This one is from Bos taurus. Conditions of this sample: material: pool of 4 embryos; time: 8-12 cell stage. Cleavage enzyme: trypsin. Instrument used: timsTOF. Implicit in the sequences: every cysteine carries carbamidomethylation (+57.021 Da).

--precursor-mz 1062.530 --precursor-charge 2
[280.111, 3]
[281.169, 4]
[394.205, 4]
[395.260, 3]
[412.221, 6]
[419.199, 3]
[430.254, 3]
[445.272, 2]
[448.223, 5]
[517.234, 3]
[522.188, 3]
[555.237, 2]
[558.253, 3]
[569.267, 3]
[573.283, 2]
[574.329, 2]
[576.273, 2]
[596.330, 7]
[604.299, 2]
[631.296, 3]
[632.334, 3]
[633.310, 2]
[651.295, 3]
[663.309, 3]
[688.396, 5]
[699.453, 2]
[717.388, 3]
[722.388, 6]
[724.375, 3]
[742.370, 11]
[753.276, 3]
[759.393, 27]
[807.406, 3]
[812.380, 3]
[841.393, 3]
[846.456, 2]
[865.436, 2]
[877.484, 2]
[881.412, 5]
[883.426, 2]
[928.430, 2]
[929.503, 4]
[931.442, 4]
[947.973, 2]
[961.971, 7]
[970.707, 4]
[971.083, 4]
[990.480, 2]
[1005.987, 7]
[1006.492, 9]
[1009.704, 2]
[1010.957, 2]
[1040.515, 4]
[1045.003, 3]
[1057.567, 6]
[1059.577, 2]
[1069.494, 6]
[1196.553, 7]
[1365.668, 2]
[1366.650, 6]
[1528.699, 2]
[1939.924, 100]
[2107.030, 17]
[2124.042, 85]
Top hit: IAPLSNYGLQWCFEQLGK, probability 0.99
PTMs: only the fixed ones | Molecular formula: C98H146N24O27S | Cleavages seen: 10 of 17 | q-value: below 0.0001 | Measured neutral mass: 2123.045 Da
Annotation: y16 (1939.92); precursor (2124.04); b7 (759.39); b7-NH3 (742.37); y17²⁺ isotope (1006.49); y17²⁺ (1005.99); b6 (596.33); y16-NH3²⁺ (961.97); b10 (1057.57); y7 (881.41); b9 (929.50); b10-NH3 (1040.52); b4 (395.26); y11 (1365.67); y12 (1528.70); y4 (445.27); y5 (574.33)